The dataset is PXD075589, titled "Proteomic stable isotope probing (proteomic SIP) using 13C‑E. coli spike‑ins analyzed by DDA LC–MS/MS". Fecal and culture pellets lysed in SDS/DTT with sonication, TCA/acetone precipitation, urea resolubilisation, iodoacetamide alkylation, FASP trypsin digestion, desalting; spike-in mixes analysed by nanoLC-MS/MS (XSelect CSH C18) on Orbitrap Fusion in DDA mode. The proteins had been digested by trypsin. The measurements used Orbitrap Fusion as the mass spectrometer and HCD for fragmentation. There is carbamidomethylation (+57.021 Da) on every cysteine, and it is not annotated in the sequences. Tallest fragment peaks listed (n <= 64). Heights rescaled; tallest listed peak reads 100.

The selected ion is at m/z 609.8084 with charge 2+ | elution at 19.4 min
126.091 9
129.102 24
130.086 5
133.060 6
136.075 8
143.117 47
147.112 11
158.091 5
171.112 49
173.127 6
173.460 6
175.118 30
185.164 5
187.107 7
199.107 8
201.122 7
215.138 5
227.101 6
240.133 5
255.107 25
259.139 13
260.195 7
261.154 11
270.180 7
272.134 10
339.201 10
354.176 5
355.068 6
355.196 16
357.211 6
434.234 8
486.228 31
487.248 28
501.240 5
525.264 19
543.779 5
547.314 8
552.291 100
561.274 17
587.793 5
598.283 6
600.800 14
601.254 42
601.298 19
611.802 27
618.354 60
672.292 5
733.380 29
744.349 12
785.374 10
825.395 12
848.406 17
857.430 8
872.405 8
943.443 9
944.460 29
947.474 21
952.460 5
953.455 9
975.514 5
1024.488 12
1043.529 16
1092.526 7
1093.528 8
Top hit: DRVDDALSATR
Conf.: 99%
Other contenders: -
Modifications: none; Molecular formula: C48H83N17O20; Theoretical neutral mass: 1217.6000 Da; Mass error: +1.8 ppm; Bond coverage: 10 of 10
Fragment assignments: 158.091 is y1-NH3, 173.127 is int(LS-CO), 175.118 is y1, 201.122 is int(LS), 255.107 is b2-NH3, 259.139 is y2-NH3, 272.134 is b2, 354.176 is b3-NH3, 434.234 is y4, 486.228 is b4, 543.779 is y10-NH3(2+), 547.314 is y5, 552.291 is y10(2+), 600.800 is prec-H2O(2+), 601.254 is b5, 601.298 is prec-H2O(2+) iso1, 618.354 is y6, 672.292 is b6, 733.380 is y7, 785.374 is b7, 848.406 is y8, 872.405 is b8, 943.443 is b9, 947.474 is y9